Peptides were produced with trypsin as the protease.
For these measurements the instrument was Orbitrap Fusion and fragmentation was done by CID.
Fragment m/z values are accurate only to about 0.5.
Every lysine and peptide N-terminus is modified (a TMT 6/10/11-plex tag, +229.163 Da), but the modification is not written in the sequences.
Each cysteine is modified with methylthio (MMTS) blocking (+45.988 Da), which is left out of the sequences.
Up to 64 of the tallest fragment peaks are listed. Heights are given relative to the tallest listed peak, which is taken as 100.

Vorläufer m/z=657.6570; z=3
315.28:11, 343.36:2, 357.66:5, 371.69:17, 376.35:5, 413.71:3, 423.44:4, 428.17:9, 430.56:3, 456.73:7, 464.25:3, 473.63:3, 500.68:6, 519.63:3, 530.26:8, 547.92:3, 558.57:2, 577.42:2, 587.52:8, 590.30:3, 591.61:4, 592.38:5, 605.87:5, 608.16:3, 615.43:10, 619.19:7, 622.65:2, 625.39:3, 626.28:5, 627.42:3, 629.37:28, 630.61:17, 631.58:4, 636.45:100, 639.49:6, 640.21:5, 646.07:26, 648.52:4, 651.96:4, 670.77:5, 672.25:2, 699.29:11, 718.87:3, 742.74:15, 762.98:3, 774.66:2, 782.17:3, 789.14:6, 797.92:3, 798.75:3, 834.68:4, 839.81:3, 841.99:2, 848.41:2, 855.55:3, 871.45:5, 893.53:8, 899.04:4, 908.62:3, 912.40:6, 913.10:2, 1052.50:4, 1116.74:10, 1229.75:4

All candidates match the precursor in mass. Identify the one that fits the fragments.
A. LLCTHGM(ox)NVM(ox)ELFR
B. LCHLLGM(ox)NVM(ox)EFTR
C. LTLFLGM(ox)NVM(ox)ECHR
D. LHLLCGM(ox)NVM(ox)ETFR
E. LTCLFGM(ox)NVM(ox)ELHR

Final answer: B, LCHLLGM(ox)NVM(ox)EFTR. Count the b and y ions that match: 4 for A, 23 for B, 4 for C, 15 for D and 2 for E.

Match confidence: firm, 99%
Annotation: b9 2+ (636.45), b3 (629.37), b4 2+ (371.69), a1 or b3 2+ (315.28), y5 (699.29), y10 2+ (615.43), y9 (1116.74), b5 2+ (428.17), y8 2+ or b7 2+ (530.26), b8 2+ (587.52), b13 2+ (899.04), b5 (855.55), a2 (464.25), b1 (343.36), b12 2+ (848.41)